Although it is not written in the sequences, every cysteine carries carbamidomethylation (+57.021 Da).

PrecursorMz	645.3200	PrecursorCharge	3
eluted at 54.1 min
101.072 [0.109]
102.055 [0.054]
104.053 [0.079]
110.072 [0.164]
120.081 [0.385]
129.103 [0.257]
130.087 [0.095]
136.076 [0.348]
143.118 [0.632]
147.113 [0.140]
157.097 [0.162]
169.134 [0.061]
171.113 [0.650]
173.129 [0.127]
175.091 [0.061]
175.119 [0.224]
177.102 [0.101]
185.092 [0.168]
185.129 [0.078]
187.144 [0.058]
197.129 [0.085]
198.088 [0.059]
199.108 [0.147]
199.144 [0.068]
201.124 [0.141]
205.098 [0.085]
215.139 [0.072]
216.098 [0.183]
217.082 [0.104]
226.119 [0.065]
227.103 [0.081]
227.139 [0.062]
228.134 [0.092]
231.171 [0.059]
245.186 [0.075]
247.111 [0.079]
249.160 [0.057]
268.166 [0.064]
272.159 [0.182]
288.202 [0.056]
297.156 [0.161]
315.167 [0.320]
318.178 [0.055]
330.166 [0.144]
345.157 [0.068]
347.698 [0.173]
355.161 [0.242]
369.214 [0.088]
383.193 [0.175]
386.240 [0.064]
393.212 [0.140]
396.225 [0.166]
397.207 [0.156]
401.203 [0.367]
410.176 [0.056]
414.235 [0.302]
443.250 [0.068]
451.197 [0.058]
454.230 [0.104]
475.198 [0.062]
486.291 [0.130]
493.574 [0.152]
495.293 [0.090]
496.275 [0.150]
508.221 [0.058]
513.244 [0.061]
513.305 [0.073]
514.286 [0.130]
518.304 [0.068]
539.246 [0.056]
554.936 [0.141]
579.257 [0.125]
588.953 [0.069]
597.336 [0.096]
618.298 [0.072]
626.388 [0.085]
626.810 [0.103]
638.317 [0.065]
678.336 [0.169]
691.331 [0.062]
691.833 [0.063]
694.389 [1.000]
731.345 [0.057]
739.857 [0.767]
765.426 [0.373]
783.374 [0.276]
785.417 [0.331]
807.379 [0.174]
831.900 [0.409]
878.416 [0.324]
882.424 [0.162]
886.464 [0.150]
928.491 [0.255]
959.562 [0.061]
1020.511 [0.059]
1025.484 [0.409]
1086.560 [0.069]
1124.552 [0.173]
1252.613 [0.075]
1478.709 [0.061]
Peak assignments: y_1+ +R 175.119; y_4+ +SQK 518.304; y_5+ +C 678.336; y_6+ +E 807.379; y_7+ +A 878.416; y_8+ +F 1025.484; y_8++ 513.244; y_9+ +V 1124.552; y_10+ +Q 1252.613; y_10++ 626.810; y_11++ +E 691.331; y_12+ +P 1478.709; y_12++ 739.857; y_13++ +S 783.374; y_14++ +P 831.900; y_14+++ 554.936; y_15++ +T 882.424; b_2+ +AV 171.113; b_3+ +T 272.159; b_4+ +P 369.214; y_10-NH3++ 618.298; y_12-NH3++ 731.345; a_2+ 143.118; int. PEQ 355.161; int. TPSP 383.193; int. PEQV 454.230; int. PSPEQ 539.246; int. PSPEQV 638.317; imm. Q 101.072; imm. E 102.055; imm. F 120.081; y_11++ 13C 691.833
Candidate peptides:
* AVTPSPEQVFAECSQKR | 0.99
PTMs: only the fixed ones
Matched intensity: 41%

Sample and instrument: This one is from Homo sapiens. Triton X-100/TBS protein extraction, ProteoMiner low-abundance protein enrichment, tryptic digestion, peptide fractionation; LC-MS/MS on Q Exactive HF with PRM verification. Experimental condition: material: bladder tissue; method: LC-MS/MS, Q Exactive HF. Enzymatic digestion was performed using trypsin. These are HCD spectra.